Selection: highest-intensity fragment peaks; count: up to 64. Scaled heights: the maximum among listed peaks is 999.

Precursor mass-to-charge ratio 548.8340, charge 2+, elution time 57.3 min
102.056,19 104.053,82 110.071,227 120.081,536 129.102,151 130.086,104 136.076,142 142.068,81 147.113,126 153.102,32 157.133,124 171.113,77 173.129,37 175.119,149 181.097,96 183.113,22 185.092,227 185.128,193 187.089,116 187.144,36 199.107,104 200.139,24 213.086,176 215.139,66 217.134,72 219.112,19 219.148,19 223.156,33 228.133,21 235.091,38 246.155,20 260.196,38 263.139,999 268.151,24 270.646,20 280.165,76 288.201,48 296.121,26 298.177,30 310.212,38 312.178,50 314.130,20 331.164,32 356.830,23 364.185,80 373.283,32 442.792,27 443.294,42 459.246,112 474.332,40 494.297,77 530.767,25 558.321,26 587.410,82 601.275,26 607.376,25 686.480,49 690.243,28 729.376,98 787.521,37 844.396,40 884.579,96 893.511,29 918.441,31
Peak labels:
147.113	y1 +K
260.196	y2 +L
373.283	y3 +I
474.332	y4 +T
587.410	y5 +I
686.480	y6 +V
787.521	y7 +T
884.579	y8 +P
442.792	y8^2
213.086	b2 +PD
129.102	y1-18
130.086	y1-17
185.092	a2
Potential peptides:
1. PDPTVITILK, 99%
Monoisotopic mass: 1095.6540 Da | Explained intensity: 21% | Bond coverage: 8 of 9 | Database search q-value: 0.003 | Order not shown by the fragments: P1-D2

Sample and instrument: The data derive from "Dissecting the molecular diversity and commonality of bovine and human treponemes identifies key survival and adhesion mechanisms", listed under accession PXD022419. Recorded for this sample: material: cell pellet. Proteolysis was carried out with trypsin. MS used: Q Exactive.